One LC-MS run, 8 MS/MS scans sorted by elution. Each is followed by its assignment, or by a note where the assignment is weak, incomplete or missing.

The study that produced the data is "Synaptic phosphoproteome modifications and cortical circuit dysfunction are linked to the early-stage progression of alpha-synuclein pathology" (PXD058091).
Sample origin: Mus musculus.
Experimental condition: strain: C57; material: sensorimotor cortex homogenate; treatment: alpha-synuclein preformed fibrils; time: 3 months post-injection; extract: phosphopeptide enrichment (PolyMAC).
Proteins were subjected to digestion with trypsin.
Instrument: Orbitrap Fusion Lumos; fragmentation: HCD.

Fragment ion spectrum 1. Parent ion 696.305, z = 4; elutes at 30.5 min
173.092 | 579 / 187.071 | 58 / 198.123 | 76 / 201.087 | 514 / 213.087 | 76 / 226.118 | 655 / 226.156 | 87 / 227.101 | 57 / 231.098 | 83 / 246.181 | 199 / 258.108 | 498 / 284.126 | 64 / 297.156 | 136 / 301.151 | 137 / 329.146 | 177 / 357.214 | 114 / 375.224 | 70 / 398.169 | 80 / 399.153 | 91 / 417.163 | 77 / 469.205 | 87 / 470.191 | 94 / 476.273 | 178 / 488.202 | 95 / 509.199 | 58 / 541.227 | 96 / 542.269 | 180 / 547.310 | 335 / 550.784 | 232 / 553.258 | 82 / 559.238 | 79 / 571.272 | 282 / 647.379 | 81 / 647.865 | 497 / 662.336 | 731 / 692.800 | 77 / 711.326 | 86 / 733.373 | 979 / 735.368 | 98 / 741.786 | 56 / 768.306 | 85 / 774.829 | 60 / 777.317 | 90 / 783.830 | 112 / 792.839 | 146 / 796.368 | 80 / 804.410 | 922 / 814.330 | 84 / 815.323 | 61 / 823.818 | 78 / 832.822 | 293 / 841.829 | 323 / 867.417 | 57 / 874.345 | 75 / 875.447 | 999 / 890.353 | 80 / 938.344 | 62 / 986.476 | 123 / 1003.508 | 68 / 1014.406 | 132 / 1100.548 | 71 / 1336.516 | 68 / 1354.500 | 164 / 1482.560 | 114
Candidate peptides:
  AEGAGTEEEGT[Phospho]PKESEPQAAADATEVK [85%]
  AEGAGTEEEGTPKES[Phospho]EPQAAADATEVK [10%]
Localization is not certain.
Protein match: Brain acid soluble protein 1 (Basp1, Q91XV3)
Location: 26-52
Neutral mass: 2781.191 Da
Interpreted peaks under the best match: y2 at 246.181 | y3 at 375.224 | y4 at 476.273 | y5 at 547.310 | y6 at 662.336 | y7 at 733.373 | y8 at 804.410 | y9 at 875.447 | y10 at 1003.508 | y11(2+) at 550.784 | b2 at 201.087 | b3 at 258.108 | b4 at 329.146 | b9 at 874.345 | b16(2+) at 841.829 | b17(2+) at 890.353 | y3-18 at 357.214 | y10-17 at 986.476 | y11-17(2+) at 542.269 | b6-18 at 469.205 | b11-98 at 1014.406 | b15-18(2+) at 768.306 | b16-98(2+) at 792.839 | b16-18(2+) at 832.822 | a2 at 173.092 | a4 at 301.151 | internal-EG at 187.071 | internal-PQ-28 at 198.123 | internal-TE-18 at 213.087 | internal-PQ at 226.118 | internal-PK at 226.156 | internal-EP at 227.101 | internal-TE at 231.098 | internal-PQA at 297.156 | internal-GTEE at 417.163 | internal-PKESE at 571.272

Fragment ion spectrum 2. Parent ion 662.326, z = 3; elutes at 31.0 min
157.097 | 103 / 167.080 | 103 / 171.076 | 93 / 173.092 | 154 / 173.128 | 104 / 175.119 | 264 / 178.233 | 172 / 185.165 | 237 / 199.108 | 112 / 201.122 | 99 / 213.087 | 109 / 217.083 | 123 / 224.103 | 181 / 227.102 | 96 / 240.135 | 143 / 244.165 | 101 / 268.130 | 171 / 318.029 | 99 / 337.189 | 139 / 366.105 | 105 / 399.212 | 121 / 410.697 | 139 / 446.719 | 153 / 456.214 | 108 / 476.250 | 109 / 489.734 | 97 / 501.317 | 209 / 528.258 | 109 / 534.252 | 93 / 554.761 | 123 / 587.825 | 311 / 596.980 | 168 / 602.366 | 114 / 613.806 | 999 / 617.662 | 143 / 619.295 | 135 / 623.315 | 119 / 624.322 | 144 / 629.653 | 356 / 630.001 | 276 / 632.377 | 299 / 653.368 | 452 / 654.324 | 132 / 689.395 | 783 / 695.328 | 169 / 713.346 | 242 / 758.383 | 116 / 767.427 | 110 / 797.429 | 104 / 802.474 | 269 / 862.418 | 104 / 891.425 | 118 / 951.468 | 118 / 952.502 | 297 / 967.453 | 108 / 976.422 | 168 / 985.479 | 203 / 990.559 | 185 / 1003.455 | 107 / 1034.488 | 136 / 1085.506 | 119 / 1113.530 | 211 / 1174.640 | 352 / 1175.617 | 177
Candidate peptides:
  S[Phospho]PTSSVATPSSTISTPTKR [95%]
Protein match: Connector enhancer of kinase suppressor of ras 2 (Cnksr2, Q80YA9)
Location: 325-343
Neutral mass: 1983.956 Da
Interpreted peaks: y1 at 175.119 | y4 at 501.317 | y5 at 602.366 | y6 at 689.395 | y7 at 802.474 | y9 at 990.559 | y11 at 1174.640 | y11(2+) at 587.825 | b3 at 366.105 | b2-98 at 167.080 | b3-98 at 268.130 | b8-98 at 713.346 | b12-98 at 1085.506

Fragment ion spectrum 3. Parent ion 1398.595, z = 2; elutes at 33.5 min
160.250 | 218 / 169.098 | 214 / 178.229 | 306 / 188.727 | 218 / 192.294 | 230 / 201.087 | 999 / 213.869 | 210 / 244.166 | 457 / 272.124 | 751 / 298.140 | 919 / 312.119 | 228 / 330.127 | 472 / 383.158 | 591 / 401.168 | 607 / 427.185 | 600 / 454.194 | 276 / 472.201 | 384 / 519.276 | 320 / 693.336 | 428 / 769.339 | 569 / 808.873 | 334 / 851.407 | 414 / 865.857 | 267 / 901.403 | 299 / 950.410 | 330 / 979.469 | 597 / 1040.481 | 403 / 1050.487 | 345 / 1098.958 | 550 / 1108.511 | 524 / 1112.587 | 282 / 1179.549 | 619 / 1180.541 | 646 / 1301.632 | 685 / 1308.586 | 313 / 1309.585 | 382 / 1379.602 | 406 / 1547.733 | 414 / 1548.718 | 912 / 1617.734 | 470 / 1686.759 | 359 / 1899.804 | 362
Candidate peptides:
  EAAEAEPAEPSS[Phospho]PAAEAEGASASSTSSPK [95%]
Protein match: Myristoylated alanine-rich C-kinase substrate (Marcks, P26645)
Location: 102-130
Neutral mass: 2795.175 Da
Interpreted peaks: y2 at 244.166 | y5 at 519.276 | y7 at 693.336 | y9 at 851.407 | y11 at 979.469 | y12 at 1108.511 | y13 at 1179.549 | y14 at 1308.586 | y15 at 1379.602 | y17 at 1547.733 | b2 at 201.087 | b3 at 272.124 | b4 at 401.168 | b5 at 472.201 | b8 at 769.339 | y18-98(2+) at 808.873 | b4-18 at 383.158 | b5-18 at 454.194 | internal-PA at 169.098 | internal-AEP at 298.140 | internal-EAE-18 at 312.119 | internal-EAE at 330.127 | internal-EAEP at 427.185 | y14 13C at 1309.585

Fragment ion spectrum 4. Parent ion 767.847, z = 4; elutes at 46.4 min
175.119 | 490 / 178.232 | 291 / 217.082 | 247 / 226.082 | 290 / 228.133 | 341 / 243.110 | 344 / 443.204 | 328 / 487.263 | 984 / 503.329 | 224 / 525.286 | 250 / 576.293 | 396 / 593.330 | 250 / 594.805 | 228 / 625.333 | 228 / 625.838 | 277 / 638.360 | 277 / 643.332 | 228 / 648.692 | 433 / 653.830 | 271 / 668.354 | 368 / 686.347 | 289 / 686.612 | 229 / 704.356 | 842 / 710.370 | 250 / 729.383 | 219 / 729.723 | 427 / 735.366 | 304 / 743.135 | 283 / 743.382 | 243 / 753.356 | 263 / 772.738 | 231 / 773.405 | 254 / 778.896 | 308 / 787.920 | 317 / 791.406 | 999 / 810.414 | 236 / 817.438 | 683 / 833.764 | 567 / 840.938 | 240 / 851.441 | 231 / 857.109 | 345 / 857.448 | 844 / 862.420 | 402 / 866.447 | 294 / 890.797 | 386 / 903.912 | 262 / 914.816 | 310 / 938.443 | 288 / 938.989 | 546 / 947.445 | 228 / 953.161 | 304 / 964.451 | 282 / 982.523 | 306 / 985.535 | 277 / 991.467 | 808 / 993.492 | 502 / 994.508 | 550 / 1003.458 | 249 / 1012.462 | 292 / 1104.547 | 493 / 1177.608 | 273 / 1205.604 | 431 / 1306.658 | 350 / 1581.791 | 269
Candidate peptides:
  KSSSSVQLMESSES[Phospho]TNTTIEDEDTKVR [40%]
  KSSSSVQLMESS[Phospho]ESTNTTIEDEDTKVR [35%]
  KSSSSVQLMES[Phospho]SESTNTTIEDEDTKVR [10%]
  KSSSSVQLMESSEST[Phospho]NTTIEDEDTKVR [5%]
Localization is not certain.
Protein match: Isoform Alpha KAP of Calcium/calmodulin-dependent protein kinase type II subunit alpha (Camk2a, P11798-2)
Location: 42-68
Neutral mass: 3067.359 Da
Interpreted peaks under the best match: y1 at 175.119 | y4 at 503.329 | y7 at 862.420 | y8 at 991.467 | y9 at 1104.547 | y10 at 1205.604 | y11 at 1306.658 | y11(2+) at 653.830 | b6 at 576.293 | b7 at 704.356 | b8 at 817.438 | y6-18 at 729.383 | y16-98(2+) at 903.912 | y17-98(2+) at 947.445 | b7-18 at 686.347

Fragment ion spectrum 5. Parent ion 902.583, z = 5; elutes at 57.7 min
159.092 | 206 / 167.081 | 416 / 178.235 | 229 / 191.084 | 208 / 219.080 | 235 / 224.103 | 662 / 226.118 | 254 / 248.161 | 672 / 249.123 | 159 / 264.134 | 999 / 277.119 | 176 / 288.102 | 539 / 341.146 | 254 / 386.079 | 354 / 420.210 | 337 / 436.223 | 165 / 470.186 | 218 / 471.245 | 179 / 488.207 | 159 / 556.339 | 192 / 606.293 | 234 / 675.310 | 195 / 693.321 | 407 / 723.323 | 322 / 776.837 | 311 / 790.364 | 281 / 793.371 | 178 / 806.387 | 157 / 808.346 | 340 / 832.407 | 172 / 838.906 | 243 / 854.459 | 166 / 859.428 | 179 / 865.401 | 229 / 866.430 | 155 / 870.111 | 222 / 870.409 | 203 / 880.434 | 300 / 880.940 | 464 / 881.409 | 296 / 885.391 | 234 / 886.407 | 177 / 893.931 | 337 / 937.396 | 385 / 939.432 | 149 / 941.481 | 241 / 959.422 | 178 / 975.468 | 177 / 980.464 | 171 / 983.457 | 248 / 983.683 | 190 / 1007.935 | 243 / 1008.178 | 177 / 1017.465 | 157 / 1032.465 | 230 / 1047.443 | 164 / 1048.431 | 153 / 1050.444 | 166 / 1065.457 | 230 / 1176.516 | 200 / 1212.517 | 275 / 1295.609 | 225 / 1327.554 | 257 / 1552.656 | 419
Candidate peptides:
  M[Oxidation]AS[Phospho]PPPSGPPSAAHTPFHQS[Phospho]PVEEKSEPQDFQEDSWGDTK [55%]
  M[Oxidation]AS[Phospho]PPPSGPPSAAHT[Phospho]PFHQSPVEEKSEPQDFQEDSWGDTK [20%]
  M[Oxidation]AS[Phospho]PPPSGPPSAAHTPFHQSPVEEKS[Phospho]EPQDFQEDSWGDTK [5%]
  M[Oxidation]AS[Phospho]PPPSGPPS[Phospho]AAHTPFHQSPVEEKSEPQDFQEDSWGDTK [5%]
  something else [15%]
Localization is not certain.
Protein match: Microtubule-associated protein 1A (Map1a, Q9QYR6)
Location: 989-1028
Neutral mass: 4507.879 Da
Interpreted peaks under the best match: y2 at 248.161 | y4 at 420.210 | y5 at 606.293 | y6 at 693.321 | y7 at 808.346 | y8 at 937.396 | y9 at 1065.457 | y10 at 1212.517 | y11 at 1327.554 | y13 at 1552.656 | y13(2+) at 776.837 | b2 at 219.080 | b3 at 386.079 | y6-18 at 675.310 | y9-18 at 1047.443 | y9-17 at 1048.431 | b3-98 at 288.102 | b8-98 at 723.323 | a2 at 191.084 | internal-PQD at 341.146 | internal-PPPSG at 436.223 | internal-EPQD at 470.186 | imm W at 159.092

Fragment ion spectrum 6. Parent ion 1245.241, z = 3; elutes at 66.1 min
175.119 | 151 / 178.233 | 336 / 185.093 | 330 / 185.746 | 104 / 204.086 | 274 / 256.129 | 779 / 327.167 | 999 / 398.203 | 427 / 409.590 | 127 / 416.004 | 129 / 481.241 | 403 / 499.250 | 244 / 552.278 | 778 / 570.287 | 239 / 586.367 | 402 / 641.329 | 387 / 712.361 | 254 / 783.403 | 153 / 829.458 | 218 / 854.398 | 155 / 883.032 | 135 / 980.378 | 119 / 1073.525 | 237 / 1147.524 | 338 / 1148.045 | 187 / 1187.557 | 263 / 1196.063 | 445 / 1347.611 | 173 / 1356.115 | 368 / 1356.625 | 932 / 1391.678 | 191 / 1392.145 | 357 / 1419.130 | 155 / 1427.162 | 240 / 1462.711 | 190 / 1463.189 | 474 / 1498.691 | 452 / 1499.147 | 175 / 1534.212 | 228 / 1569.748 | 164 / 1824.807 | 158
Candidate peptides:
  [Acetyl]-AAAAATAAAAAAPS[Phospho]GGGGGGEEERLEEKSEDQDLQGLR [65%]
  [Acetyl]-AAAAATAAAAAAPSGGGGGGEEERLEEKS[Phospho]EDQDLQGLR [20%]
Localization is not certain.
Neutral mass: 3732.701 Da
Interpreted peaks under the best match: y1 at 175.119 | y5 at 586.367 | y7 at 829.458 | y9 at 1073.525 | y21(2+) at 1187.557 | b2 at 185.093 | b3 at 256.129 | b4 at 327.167 | b5 at 398.203 | b6 at 499.250 | b7 at 570.287 | b8 at 641.329 | b9 at 712.361 | b10 at 783.403 | y26-98(2+) at 1356.115 | y28-98(2+) at 1427.162 | b6-18 at 481.241 | b7-18 at 552.278 | y26-98(2+) 13C at 1356.625

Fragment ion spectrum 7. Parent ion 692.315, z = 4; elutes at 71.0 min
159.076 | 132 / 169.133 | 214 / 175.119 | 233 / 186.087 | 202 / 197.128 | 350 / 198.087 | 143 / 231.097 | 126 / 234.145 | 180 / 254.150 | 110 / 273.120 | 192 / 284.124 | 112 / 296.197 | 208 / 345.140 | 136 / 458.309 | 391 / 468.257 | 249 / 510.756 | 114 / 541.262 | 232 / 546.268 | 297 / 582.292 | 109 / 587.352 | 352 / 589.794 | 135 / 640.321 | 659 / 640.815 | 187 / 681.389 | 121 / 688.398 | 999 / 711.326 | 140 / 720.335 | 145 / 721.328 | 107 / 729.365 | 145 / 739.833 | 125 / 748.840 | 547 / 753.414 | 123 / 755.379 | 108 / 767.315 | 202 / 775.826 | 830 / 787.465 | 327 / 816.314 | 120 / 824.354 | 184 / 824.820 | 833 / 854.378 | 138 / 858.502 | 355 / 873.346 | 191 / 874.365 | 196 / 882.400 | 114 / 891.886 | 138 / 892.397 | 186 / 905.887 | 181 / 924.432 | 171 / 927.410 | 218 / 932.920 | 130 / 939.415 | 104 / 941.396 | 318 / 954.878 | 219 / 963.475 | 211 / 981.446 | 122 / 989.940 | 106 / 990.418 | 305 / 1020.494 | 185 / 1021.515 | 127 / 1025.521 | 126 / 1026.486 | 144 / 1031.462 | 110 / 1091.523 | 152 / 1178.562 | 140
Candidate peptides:
  GYFEDRRPS[Phospho]ANC[Carbamidomethyl]DPYAVTEAIVR [90%]
Neutral mass: 2765.231 Da
Interpreted peaks: y1 at 175.119 | y4 at 458.309 | y5 at 587.352 | y6 at 688.398 | y7 at 787.465 | y8 at 858.502 | b7 at 924.432 | b12(2+) at 767.315 | b13(2+) at 824.820 | b14(2+) at 873.346 | b15(2+) at 954.878 | b13-98(2+) at 775.826 | b13-17(2+) at 816.314 | b14-98(2+) at 824.354 | b15-98(2+) at 905.887 | b16-98(2+) at 941.396 | internal-AN at 186.087 | internal-TE at 231.097

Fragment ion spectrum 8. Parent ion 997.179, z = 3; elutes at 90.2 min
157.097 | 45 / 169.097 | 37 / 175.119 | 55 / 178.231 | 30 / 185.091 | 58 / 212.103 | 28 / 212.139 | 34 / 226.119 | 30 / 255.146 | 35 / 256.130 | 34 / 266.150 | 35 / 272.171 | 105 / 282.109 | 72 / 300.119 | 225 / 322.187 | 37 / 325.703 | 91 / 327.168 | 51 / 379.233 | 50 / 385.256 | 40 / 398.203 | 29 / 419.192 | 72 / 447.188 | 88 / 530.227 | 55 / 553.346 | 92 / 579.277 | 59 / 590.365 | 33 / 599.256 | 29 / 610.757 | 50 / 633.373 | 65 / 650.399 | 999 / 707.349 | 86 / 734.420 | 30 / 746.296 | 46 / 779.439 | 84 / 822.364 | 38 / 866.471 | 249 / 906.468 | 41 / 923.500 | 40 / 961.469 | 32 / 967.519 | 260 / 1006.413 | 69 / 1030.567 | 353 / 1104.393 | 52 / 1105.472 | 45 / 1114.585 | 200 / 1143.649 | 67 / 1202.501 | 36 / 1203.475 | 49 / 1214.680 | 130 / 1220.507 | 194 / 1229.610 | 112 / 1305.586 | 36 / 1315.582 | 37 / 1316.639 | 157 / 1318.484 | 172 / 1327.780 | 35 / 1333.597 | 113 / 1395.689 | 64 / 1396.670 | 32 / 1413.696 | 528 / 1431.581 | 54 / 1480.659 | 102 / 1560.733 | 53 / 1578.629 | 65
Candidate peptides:
  QTVNRGPGLGS[Phospho]TQGQTIALPAQGLIEFR [40%]
  QTVNRGPGLGSTQGQT[Phospho]IALPAQGLIEFR [25%]
  QTVNRGPGLGST[Phospho]QGQTIALPAQGLIEFR [20%]
Localization is not certain.
Protein match: Transcriptional activator protein Pur-alpha (Pura, P42669)
Location: 171-198
Neutral mass: 2988.515 Da
Interpreted peaks under the best match: y1 at 175.119 | y2 at 322.187 | y3(2+) at 226.119 | y6 at 734.420 | y9 at 1030.567 | y10 at 1143.649 | y11 at 1214.680 | y12 at 1327.780 | b9 at 923.500 | b2-18 at 212.103